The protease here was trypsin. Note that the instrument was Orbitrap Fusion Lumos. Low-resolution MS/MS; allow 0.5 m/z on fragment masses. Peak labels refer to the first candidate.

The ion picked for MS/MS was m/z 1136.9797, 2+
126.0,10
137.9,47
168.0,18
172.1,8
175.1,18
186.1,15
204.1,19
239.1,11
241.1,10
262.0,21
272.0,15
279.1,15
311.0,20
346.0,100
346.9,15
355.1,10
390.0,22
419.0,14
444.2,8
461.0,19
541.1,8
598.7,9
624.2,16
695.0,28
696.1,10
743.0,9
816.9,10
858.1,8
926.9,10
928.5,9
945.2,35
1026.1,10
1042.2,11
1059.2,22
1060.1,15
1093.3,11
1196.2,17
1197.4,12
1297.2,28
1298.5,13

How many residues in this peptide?
It contains 20 residues.

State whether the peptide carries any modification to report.
No, none to report.

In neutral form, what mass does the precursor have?
It is 2271.945 Da, since (m/z − 1.00728) × 2 gives that value.

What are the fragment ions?
- 175.1: y1+
- 346.0: y3+
- 461.0: y4+
- 624.2: y5+
- 695.0: y6+
- 858.1: y7+
- 945.2: y8+
- 1297.2: y11+
- 262.0: b2+
- 390.0: b3+
- 272.0: y2-NH3+
- 1042.2: y9-NH3+
- 598.7: y10++ or b11-H2O++
- 1059.2: y9+ or b10-H2O+
- 1196.2: y10+ or b11-H2O+
- 696.1: y6+ M+1

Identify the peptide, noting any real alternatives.
FNQEEGVGDTHNSYAYDGNR - firm, 99%